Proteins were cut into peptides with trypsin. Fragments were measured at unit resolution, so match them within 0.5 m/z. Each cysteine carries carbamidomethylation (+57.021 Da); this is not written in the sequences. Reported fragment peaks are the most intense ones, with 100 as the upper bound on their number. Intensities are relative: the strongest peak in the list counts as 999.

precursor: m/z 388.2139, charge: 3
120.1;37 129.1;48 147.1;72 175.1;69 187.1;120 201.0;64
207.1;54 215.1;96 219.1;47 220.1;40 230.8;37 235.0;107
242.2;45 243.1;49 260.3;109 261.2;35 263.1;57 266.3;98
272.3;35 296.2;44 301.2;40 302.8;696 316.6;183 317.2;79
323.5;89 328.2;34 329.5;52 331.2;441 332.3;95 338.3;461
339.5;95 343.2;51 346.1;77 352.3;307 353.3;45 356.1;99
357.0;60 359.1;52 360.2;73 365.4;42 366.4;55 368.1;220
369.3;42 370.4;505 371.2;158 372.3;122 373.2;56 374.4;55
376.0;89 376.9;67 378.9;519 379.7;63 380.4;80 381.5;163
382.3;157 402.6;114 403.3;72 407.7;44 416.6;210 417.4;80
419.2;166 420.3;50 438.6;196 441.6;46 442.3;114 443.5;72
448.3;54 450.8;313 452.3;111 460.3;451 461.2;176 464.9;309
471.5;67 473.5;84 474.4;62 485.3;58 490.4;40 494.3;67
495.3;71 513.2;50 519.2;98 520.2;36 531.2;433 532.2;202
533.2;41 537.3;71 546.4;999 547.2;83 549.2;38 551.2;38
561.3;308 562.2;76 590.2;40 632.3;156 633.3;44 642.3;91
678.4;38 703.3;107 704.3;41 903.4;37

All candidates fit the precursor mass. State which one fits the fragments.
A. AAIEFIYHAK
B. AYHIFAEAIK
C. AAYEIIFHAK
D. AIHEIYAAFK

Option: B; peptide: AYHIFAEAIK. b and y ions matched in the spectrum: 5 for A, 22 for B, 3 for C and 6 for D.

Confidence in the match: 99%
Fragment matches: y9^2 = 546.4 | y4 = 460.3 | y3 = 331.2 | y5 = 531.2 | y8^2 = 464.9 | b6^2 = 352.3 | b7^2 = 416.6 | y5 13C = 532.2 | b5^2 = 316.6 | y4 13C = 461.2 | precursor-18^3 = 382.3 | b5 = 632.3 | y4-18 = 442.3 | b8^2 = 452.3 | y2 = 260.3 | b2 = 235.0 | b6 = 703.3 | y5^2 = 266.3 | y1 = 147.1 | b4 = 485.3 | a2 = 207.1 | y1-18 = 129.1 | y2-18 = 242.2 | b5 13C = 633.3 | b6 13C = 704.3 | y6 = 678.4 | b8 = 903.4 | immonium F = 120.1